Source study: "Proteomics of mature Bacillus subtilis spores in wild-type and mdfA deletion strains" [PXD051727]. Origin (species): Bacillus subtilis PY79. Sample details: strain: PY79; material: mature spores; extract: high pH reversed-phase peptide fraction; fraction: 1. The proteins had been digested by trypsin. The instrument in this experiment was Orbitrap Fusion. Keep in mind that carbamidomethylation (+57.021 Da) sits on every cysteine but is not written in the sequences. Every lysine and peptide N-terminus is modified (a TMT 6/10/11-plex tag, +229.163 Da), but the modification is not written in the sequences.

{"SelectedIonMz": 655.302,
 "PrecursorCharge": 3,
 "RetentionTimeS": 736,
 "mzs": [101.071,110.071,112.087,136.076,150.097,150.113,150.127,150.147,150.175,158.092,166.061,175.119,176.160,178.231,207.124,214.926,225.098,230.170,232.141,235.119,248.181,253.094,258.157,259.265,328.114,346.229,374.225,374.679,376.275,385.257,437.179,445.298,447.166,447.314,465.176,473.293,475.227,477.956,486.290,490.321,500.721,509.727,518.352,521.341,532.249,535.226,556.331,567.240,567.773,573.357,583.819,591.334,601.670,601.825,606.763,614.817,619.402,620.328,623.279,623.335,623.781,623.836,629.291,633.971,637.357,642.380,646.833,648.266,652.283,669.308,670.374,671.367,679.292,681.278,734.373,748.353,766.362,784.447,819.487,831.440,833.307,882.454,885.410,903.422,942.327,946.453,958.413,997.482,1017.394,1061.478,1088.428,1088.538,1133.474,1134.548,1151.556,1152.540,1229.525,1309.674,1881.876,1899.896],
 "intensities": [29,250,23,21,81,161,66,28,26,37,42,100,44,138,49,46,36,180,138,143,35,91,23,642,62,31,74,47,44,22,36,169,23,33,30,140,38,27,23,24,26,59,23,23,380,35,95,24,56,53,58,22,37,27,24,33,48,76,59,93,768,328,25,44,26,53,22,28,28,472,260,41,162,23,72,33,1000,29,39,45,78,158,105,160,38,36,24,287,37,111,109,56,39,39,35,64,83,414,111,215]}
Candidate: GSVM[Oxidation]NPN[Deamidated]DHPHGGGEGR
Estimated probability: 0.99
Lower-ranked matches: none
Modified residues: oxidation on M4 and deamidation on N7
Formula: C76[13C]4H123N26[15N]O29S
Calculated monoisotopic mass: 1962.8805 Da
Cleavages seen: 13 of 16
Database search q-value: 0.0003
Species: Bacillus subtilis
Precursor neutral mass: 1962.884 Da
Order not shown by the fragments: G1-S2, G13-E15
Annotated peaks: [(110.071, "imm(H)"), (112.087, "imm(R-NH3)"), (158.092, "y1-NH3+"), (175.119, "y1+"), (230.170, "cleaved tag"), (232.141, "y2+"), (328.114, "internal-PN[Deamidated]D"), (346.229, "a2+"), (374.225, "b2+"), (374.679, "y8-H2O++"), (445.298, "a3+"), (465.176, "internal-PN[Deamidated]DH"), (473.293, "b3+"), (475.227, "y5+"), (500.721, "y10-H2O++"), (509.727, "y10++"), (532.249, "y6+"), (535.226, "internal-PHGGGE"), (556.331, "b4-CH4SO+"), (567.240, "y11++"), (606.763, "y12-H2O++"), (620.328, "b4+"), (633.971, "precursor-CH4SO+++"), (652.283, "y7-NH3+"), (669.308, "y7+"), (670.374, "b5-CH4SO+"), (734.373, "b5+"), (748.353, "y8-H2O+"), (766.362, "y8+"), (882.454, "b7-CH4SO+"), (885.410, "y9-H2O+"), (903.422, "y9+"), (946.453, "b7+"), (997.482, "b8-CH4SO+"), (1061.478, "b8+"), (1133.474, "y11+"), (1134.548, "b9-CH4SO+")]